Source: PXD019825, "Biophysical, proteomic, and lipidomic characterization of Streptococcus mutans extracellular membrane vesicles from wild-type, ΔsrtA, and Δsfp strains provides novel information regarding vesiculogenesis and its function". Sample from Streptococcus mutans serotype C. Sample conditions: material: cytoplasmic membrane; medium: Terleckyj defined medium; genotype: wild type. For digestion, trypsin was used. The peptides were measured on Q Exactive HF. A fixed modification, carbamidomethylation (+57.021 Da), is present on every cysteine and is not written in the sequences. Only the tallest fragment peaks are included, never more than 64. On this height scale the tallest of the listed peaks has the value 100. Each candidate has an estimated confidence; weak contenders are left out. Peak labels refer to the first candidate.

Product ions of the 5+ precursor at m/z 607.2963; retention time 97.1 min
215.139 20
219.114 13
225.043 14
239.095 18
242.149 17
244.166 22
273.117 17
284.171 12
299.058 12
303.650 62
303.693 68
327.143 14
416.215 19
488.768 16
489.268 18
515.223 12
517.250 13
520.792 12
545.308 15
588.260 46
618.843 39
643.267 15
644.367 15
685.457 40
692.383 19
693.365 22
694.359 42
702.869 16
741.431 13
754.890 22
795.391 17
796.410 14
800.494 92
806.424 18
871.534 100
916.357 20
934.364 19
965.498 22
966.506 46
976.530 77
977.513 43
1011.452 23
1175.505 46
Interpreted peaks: 284.17 -> y2 +HK, 692.38 -> y6, 806.42 -> y7 +N, 976.53 -> y9 +GI, 488.77 -> y9^2, 545.31 -> y10^2 +L, 618.84 -> y11^2 +F, 934.36 -> b8, 1175.51 -> b11 +LAG, 588.26 -> b11^2, 702.87 -> y13-NH3^2, 916.36 -> b8-H2O, 515.22 -> b9-H2O^2, 242.15 -> internal-LAG, 273.12 -> internal-SNA, 489.27 -> y9^2 isotope
Putative peptide: ENM(+15.99)HYAATLAGMAFSNAFLGINHSLAHK
P(correct): 90%
Mods: oxidation on M3
Molecular formula: C134H202N38O39S2
Calculated monoisotopic mass: 3031.4433 Da
Matched intensity: 33%
Cleavages seen: 8 of 27
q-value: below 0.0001
Protein's organism: Streptococcus mutans
Order taken from the database: E1-T8, L9-G11, M12-A17, G20-I21, H23-A26, H27-K28